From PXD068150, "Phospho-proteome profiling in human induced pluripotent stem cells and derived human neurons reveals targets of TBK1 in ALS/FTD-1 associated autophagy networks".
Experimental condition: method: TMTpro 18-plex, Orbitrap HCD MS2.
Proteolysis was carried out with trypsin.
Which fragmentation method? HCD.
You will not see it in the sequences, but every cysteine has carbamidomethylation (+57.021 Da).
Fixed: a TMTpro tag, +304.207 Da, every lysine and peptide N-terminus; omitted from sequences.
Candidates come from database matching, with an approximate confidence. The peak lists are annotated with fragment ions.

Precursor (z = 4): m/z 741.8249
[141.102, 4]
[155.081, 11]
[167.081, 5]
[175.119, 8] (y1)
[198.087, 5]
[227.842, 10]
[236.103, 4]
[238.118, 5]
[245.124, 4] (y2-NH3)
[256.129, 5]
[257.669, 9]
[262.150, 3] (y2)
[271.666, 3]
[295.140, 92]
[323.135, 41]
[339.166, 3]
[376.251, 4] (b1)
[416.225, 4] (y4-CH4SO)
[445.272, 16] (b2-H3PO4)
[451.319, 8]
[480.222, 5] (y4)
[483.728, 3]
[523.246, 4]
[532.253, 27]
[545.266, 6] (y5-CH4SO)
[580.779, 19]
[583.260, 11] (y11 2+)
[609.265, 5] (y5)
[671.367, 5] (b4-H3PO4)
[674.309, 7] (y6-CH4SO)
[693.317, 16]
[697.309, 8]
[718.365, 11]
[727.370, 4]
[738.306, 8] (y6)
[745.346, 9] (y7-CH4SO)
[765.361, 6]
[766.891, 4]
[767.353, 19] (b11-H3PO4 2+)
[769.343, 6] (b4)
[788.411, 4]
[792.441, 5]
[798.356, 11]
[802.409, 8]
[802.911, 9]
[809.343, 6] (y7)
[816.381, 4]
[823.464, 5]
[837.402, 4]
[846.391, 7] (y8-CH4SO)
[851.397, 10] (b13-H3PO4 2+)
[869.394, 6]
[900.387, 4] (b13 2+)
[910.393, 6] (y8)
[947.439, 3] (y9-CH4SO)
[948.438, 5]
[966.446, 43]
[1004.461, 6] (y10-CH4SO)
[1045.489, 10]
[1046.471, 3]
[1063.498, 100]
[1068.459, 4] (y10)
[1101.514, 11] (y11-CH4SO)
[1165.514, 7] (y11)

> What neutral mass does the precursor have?
Result 2963.270 Da; calc: (m/z − 1.00728) × 4.

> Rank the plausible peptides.
AS[Phospho]PEPQRENAS[Phospho]PAPGTTAEEAM[Oxidation]SR - 99%

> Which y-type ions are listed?
y1, y2, y4, y5, y6, y7, y8, y10 and y11.